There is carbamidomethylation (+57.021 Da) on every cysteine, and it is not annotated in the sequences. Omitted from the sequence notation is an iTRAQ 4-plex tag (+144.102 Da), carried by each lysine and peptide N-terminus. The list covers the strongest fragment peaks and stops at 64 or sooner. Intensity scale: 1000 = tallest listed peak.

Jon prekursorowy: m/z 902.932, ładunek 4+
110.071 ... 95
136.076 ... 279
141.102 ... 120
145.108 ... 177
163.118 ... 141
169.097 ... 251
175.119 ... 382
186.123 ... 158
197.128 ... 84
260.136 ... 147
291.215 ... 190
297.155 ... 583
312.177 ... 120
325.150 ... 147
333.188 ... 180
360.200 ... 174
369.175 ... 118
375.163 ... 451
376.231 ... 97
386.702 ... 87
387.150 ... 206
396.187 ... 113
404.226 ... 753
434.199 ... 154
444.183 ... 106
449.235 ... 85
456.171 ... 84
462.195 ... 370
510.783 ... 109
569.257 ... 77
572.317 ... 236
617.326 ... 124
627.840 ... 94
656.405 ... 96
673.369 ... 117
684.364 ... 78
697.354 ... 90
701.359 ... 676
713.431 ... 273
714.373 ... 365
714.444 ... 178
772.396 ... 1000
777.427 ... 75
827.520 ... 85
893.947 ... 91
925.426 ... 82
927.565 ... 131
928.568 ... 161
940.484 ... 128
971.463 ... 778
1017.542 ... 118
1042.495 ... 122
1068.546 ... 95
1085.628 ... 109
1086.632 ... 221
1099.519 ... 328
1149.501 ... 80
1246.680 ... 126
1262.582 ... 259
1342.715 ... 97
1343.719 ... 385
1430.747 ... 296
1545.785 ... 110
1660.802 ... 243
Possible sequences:
1. STAPAEAPAQYSVLTEPSSDSLYGAPCPPAHHR, 99%
Modifications: only the fixed ones | Molecular formula: C154[13C]3H238N43[15N]O52S | Theoretical neutral mass: 3607.7123 Da | Backbone bonds with an ion: 16 of 32 | Protein: Sperm-associated antigen 8 (Spag8, Q3V0Q6) | Location: 40-72 | Taxon: Mus musculus | Observed mass: 3607.699 Da | Order not shown by the fragments: S1-T2, P4-A5, P8-A9, Y11-L22, P26-C27, P29-A30
Explained peaks:
110.071  H immonium
136.076  Y immonium
141.102  int(AP-CO)
145.108  intact tag
169.097  int(AP)
175.119  y1
297.155  int(PAQ)
312.177  y2
333.188  b2
369.175  int(APAE)
376.231  a3
387.150  int(PSSD)
404.226  b3
449.235  y3
572.317  b5
617.326  y5
697.354  y6-NH3
701.359  b6
714.373  y6
772.396  b7
940.484  b9
971.463  y8
1042.495  y9
1068.546  b10
1099.519  y10
1262.582  y11

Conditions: Taxon: Mus musculus. Sample conditions: material: sperm; itraq mix: Cmtm4 knockout and wild type. The protease used was trypsin. The spectra were recorded on Q Exactive.